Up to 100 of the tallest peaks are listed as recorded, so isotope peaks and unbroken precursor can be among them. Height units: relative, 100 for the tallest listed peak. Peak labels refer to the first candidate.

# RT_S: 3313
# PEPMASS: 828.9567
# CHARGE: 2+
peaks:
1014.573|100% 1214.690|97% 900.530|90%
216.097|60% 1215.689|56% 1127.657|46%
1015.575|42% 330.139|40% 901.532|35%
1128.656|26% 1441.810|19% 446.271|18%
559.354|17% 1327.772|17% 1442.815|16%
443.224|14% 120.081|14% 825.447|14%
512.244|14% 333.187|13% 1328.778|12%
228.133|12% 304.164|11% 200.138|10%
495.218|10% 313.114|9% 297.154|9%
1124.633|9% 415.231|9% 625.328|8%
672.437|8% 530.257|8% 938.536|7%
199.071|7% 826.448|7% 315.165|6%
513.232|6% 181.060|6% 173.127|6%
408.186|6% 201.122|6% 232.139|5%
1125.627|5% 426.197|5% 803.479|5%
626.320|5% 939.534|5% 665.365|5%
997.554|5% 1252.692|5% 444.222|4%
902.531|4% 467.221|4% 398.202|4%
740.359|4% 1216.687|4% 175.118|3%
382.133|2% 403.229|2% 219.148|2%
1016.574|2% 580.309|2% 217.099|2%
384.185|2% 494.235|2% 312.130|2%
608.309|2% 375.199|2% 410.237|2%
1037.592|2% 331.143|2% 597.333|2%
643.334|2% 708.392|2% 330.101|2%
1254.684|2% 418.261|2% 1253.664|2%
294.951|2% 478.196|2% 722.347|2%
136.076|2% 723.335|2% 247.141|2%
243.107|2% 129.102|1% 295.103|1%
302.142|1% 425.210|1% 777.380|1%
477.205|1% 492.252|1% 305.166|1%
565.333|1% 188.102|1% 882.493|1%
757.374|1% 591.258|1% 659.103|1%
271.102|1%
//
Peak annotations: y(1) 175.118; y(2) 232.139; y(3) 333.187; y(4) 446.271; y(5) 559.354; y(6) 672.437; y(7) 803.479; y(8) 900.530; y(9) 1014.573; y(10) 1127.657; y(11) 1214.690; y(12) 1327.772; y(13) 1441.810; b(2) 216.097; b(3) 330.139; b(4) 443.224; b(5) 530.257; b(6) 643.334; b(7) 757.374; y(9)-NH3 997.554; b(2)-NH3 199.071; b(3)-H2O 312.130; b(3)-NH3 313.114; b(4)-H2O 425.210; b(4)-NH3 426.197; b(5)-H2O 512.244; b(5)-NH3 513.232; b(6)-H2O 625.328; b(7)-NH3 740.359; a(2) 188.102; a(3) 302.142; a(4) 415.231; internal-LS-CO 173.127; internal-NL-CO 200.138; internal-LS 201.122; internal-NL 228.133; internal-QN 243.107; internal-NLS-H2O 297.154; internal-NLS 315.165; b(2) 13C 217.099; b(3) 13C 331.143; y(8) 13C 901.532; y(8) 13C2 902.531; y(9) 13C 1015.575; y(9) 13C2 1016.574; y(10) 13C 1128.656; y(11) 13C 1215.689; y(11) 13C2 1216.687; y(12) 13C 1328.778; y(13) 13C 1442.815
Likeliest peptide: SQNLSINPMLLLTGR (very high)
Theoretical neutral mass: 1655.9029 Da
Backbone bonds with an ion: 13 of 14
Observed mass: 1655.899 Da

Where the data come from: Sample organism: Homo sapiens. These are HCD spectra.